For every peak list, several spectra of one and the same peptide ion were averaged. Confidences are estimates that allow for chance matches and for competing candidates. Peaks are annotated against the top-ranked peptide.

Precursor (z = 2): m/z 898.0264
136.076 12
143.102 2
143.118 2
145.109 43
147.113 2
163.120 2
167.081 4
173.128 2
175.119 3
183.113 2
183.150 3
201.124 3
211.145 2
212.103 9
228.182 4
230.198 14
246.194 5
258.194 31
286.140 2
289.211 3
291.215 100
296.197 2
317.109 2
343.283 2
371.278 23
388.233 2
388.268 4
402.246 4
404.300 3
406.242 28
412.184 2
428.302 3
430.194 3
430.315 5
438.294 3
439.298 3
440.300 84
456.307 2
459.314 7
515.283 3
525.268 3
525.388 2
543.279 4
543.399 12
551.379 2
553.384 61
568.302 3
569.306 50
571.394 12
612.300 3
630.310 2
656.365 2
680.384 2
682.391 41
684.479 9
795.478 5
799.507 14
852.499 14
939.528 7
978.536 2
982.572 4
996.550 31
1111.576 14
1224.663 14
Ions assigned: {"y1": 291.215, "y2": 406.242, "y3": 569.306, "y4": 682.391, "y5": 795.478, "y6": 852.499, "y7": 939.528, "y8": 996.550, "y9": 1111.576, "y10": 1224.663, "b1": 258.194, "b2": 371.278, "b4": 571.394, "b5": 684.479, "b6": 799.507, "y2-H2O": 388.233, "y8-H2O": 978.536, "b3-H2O": 440.300, "b4-H2O": 553.384, "b9-H2O": 982.572, "a1": 230.198, "a2": 343.283, "a3": 430.315, "a4": 543.399, "internal IS-CO": 173.128, "internal IS-H2O": 183.113, "internal IS": 201.124, "internal IDG": 286.140, "internal DGSG": 317.109, "immonium Y": 136.076, "whole tag": 145.109}
Interpretation: [iTRAQ4plex]-IISIIDGSGILYDK[iTRAQ4plex]
Confidence: 0.99
Bond coverage: 12 of 13 | Order not fixed by the main ion series: S3-I4

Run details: Sample organism: Plasmodium falciparum. Fragmentation | HCD.